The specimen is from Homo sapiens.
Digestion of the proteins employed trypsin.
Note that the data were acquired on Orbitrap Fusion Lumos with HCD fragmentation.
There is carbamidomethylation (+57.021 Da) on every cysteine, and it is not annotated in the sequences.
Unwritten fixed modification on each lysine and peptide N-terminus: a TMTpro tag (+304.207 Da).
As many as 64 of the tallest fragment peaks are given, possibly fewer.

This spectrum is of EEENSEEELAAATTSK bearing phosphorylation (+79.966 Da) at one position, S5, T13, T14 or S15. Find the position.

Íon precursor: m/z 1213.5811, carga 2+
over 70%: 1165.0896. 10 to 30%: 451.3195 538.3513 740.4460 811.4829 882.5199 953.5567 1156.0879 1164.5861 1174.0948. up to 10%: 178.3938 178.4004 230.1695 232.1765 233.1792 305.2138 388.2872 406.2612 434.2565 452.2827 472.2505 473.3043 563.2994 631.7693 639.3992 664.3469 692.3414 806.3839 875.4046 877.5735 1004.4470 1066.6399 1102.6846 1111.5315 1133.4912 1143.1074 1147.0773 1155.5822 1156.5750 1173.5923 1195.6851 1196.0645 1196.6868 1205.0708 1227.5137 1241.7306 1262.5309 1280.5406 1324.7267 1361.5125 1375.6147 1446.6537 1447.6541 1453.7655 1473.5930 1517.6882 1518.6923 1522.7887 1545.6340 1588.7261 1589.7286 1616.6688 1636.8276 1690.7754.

y4 at 740.4460, y5 at 811.4829 and y6 at 882.5199: consistent with S5, not with T13. Checked against y4 at 740.4460, y5 at 811.4829 and y6 at 882.5199: S5 fits, no fit for T14. The modification must be on S5, not on S15, to fit y4 at 740.4460, y5 at 811.4829 and y6 at 882.5199. site: S5 | peptide: EEENS(ph)EEELAAATTSK.

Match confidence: confident, 99%
Fragment annotation: 451.3195 -> y1, 538.3513 -> y2, 639.3992 -> y3, 740.4460 -> y4, 811.4829 -> y5, 882.5199 -> y6, 953.5567 -> y7, 1066.6399 -> y8, 1195.6851 -> y9, 1324.7267 -> y10, 1453.7655 -> y11, 434.2565 -> b1, 563.2994 -> b2, 692.3414 -> b3, 806.3839 -> b4, 1473.5930 -> b9, 1522.7887 -> y12-H3PO4, 1636.8276 -> y13-H3PO4, 875.4046 -> b5-H3PO4, 1004.4470 -> b6-H3PO4, 1133.4912 -> b7-H3PO4, 1262.5309 -> b8-H3PO4, 1375.6147 -> b9-H3PO4, 1446.6537 -> b10-H3PO4, 1517.6882 -> b11-H3PO4, 1588.7261 -> b12-H3PO4, 406.2612 -> a1, 664.3469 -> a3, 1164.5861 -> p-H3PO4(2+), 1205.0708 -> p-NH3(2+), 305.2138 -> cleaved tag, 1196.6868 -> y9 iso1, 1447.6541 -> b10-H3PO4 iso1, 1518.6923 -> b11-H3PO4 iso1, 1589.7286 -> b12-H3PO4 iso1